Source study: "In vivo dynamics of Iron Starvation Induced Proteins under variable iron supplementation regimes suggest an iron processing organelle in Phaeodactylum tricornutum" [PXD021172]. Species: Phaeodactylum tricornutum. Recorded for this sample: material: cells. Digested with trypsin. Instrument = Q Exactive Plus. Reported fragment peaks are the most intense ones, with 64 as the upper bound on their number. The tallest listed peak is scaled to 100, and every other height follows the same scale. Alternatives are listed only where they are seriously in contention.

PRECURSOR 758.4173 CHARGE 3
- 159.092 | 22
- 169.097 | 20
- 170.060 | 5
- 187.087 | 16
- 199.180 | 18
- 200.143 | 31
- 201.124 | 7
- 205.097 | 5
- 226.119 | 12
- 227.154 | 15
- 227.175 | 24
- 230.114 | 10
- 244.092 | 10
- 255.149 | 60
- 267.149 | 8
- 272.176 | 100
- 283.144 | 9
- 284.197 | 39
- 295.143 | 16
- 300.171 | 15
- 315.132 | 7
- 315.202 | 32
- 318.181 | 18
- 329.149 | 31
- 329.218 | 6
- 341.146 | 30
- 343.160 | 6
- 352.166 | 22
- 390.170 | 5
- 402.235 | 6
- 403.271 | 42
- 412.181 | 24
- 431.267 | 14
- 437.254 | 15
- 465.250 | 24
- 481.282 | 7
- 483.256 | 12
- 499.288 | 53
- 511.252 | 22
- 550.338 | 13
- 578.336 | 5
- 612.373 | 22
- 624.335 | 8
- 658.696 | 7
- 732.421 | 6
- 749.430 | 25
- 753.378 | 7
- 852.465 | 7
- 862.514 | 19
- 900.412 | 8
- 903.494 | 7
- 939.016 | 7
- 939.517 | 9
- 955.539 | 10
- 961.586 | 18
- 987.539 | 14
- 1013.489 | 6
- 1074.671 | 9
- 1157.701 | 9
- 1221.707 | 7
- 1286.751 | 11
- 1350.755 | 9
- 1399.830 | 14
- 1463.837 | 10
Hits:
  WLPAGDAVLEM[+15.9949]IVLHLPSPAK - 99%
Formula: C106H169N25O28S | Calculated mass: 2272.2290 Da | Precursor mass error: +0.5 ppm | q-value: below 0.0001 | Protein: Tr-type G domain-containing protein (PTTT1_LOCUS10886, A0A8J9X1A3) | Organism: Phaeodactylum tricornutum
Interpreted peaks: imm W at 159.092; y2-NH3 at 201.124; int. PAG at 226.119; int. AGD at 244.092; a2 at 272.176; int. AVL at 284.197; b2 at 300.171; int. AGDA at 315.132; y3 at 315.202; int. PAGD at 341.146; int. GDAV at 343.160; int. LEM[+15.9949] at 390.170; y4 at 402.235; int. PAGDA at 412.181; y5-H2O at 481.282; y5 at 499.288; int. PAGDAV at 511.252; y6 at 612.373; y19^3 at 658.696; y13^2 at 732.421; y7 at 749.430; y8 at 862.514; y17^2 at 903.494; y18^2 at 939.016; y18^2 isotope at 939.517; y19-CH4SO^2 at 955.539; y9 at 961.586; y19^2 at 987.539; y10 at 1074.671; y11-CH4SO at 1157.701; y11 at 1221.707; y12-CH4SO at 1286.751; y12 at 1350.755; y13-CH4SO at 1399.830; y13 at 1463.837